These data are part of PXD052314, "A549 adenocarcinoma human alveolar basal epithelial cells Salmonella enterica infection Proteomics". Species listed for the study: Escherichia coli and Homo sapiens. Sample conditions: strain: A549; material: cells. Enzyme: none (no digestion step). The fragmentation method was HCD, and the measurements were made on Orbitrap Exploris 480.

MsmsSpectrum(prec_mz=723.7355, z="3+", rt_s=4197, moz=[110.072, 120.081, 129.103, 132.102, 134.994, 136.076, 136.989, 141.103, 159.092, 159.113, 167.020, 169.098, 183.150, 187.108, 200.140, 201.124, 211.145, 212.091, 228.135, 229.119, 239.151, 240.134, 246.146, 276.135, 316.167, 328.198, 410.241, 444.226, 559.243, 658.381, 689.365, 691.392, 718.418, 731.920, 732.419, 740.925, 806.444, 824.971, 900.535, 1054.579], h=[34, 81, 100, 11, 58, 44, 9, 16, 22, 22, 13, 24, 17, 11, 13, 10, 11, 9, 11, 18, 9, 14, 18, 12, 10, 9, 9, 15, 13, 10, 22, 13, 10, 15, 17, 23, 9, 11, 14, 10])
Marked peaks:
* 132.102 = y1
* 246.146 = y2
* 689.365 = y6
* 328.198 = b3
* 691.392 = b13^2+
* 740.925 = b14^2+
* 824.971 = b16^2+
* 228.135 = y2-H2O
* 229.119 = y2-NH3
* 239.151 = b2-H2O
* 240.134 = b2-NH3
* 120.081 = b2-H2O^2+
* 410.241 = b4-NH3
* 806.444 = b8-NH3
* 731.920 = b14-H2O^2+
* 732.419 = b14-NH3^2+
* 316.167 = internal PAF
* 444.226 = internal PAFQ
Top hit: QKAVGPEITKTDLVPAFQNL
Assignment confidence: 0.90
Mods: none | Molecular formula: C98H161N25O30 | Calculated mass: 2168.1841 Da | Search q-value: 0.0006 | Precursor neutral mass: 2168.185 Da | Residues the ladder does not order: Q1-A3, V4-L13, P15-A16, F17-Q18